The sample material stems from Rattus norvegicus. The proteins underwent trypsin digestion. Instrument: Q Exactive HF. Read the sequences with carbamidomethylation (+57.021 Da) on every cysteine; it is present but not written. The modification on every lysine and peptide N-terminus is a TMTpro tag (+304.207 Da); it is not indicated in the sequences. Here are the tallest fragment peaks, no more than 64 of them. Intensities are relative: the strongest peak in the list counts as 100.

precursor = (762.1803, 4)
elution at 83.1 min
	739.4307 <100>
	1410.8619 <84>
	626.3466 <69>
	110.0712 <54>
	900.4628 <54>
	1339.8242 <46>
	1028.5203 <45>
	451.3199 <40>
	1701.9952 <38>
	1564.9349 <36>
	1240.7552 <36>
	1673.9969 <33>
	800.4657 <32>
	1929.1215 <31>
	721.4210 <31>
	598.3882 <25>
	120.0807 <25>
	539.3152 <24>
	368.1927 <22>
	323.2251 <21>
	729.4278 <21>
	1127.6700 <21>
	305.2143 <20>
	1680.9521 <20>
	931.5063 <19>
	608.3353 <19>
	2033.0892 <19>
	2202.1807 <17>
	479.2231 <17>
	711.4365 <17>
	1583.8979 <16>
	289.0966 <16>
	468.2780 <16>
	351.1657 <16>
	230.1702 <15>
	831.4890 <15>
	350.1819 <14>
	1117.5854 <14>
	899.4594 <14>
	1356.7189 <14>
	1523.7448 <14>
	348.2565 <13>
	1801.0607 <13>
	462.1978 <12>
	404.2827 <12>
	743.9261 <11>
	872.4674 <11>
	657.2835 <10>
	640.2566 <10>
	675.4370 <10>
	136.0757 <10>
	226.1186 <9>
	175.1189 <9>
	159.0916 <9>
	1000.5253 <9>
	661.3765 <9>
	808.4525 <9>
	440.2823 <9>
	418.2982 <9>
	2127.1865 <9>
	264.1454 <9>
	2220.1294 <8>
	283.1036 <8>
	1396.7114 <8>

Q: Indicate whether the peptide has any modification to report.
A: None.

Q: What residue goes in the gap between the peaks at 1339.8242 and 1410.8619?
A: The observed gap, 71.0377, agrees with the residue mass of alanine (A), 71.0371.

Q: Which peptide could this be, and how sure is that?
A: KFNEIVAPGHVQWMAMFK (0.99)

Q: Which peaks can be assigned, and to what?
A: {"immonium H": 110.0712, "immonium F": 120.0807, "immonium W": 159.0916, "internal APG": 226.1186, "tag ion": 305.2143, "y1": 451.3199, "y2": 598.3882, "y3": 729.4278, "y4": 800.4657, "y5": 931.5063, "y6": 1117.5854, "b4": 1127.6700, "b5": 1240.7552, "b6": 1339.8242, "b7": 1410.8619, "b9": 1564.9349, "a10": 1673.9969, "b10": 1701.9952, "b11": 1801.0607, "b12": 1929.1215}